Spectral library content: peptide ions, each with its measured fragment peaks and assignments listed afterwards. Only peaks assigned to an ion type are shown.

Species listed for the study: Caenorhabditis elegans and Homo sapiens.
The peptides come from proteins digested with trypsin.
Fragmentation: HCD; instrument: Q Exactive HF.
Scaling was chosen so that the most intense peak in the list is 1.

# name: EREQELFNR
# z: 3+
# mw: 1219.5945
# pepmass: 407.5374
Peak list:
86.096(0.871) [L/I immonium]; 101.071(0.048) [Q immonium]; 102.055(0.318) [a1+];
112.087(0.058) [R-NH3 immonium]; 120.081(0.594) [F immonium]; 158.092(0.074) [y1-NH3+];
175.119(0.362) [y1+]; 268.139(0.091) [b2-H2O+]; 269.122(0.062) [b2-NH3+];
286.149(0.048) [b2+]; 289.161(0.287) [y2+]; 397.182(0.087) [b3-H2O+];
414.209(0.111) [internal-REQ]; 415.196(0.064) [b3+]; 419.202(0.088) [y3-NH3+];
436.229(1.000) [y3+]; 515.257(0.069) [a4+]; 525.240(0.148) [b4-H2O+];
543.250(0.180) [b4+]; 549.313(0.248) [y4+]; 644.297(0.141) [a5+];
654.281(0.100) [b5-H2O+]; 672.293(0.289) [b5+]; 678.352(0.043) [y5+]
END
Chance of being right: 99%